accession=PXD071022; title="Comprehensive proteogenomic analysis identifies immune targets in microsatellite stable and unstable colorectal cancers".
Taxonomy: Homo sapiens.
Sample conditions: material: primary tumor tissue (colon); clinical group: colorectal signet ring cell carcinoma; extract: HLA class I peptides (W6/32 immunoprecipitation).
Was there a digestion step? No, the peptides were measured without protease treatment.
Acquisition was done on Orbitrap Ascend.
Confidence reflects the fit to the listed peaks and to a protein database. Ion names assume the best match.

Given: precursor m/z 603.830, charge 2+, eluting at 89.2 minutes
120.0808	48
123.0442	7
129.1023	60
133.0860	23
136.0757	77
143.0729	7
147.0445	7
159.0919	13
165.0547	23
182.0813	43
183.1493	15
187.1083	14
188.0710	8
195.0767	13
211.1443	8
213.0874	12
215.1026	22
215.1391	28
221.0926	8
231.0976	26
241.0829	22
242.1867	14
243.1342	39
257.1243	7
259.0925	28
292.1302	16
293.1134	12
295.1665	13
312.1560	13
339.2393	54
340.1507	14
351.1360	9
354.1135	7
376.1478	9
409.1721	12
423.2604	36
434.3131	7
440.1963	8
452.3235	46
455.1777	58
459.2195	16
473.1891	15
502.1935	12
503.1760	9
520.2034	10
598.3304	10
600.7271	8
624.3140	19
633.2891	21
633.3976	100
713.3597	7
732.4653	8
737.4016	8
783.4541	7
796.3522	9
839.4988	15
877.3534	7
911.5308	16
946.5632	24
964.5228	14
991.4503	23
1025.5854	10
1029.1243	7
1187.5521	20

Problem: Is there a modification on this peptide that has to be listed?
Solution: None to report.

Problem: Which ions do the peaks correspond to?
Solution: 136.08 -> imm(Y); 182.08 -> y1; 243.13 -> b2; 215.14 -> a2; 624.31 -> y4; 839.50 -> b7; 964.52 -> y7; 159.09 -> imm(W); 1025.59 -> b8; 737.40 -> y5

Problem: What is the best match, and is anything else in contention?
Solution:
1. LEVQIKQWY (almost certain)
Apparently also in the isolation window: EEVDVPIKLY, 2+, precursor 602.83. Ions: 259.09 -> b2; 295.17 -> y2; 423.26 -> y3; 473.19 -> b4; 633.40 -> y5; 732.47 -> y6; 946.56 -> y8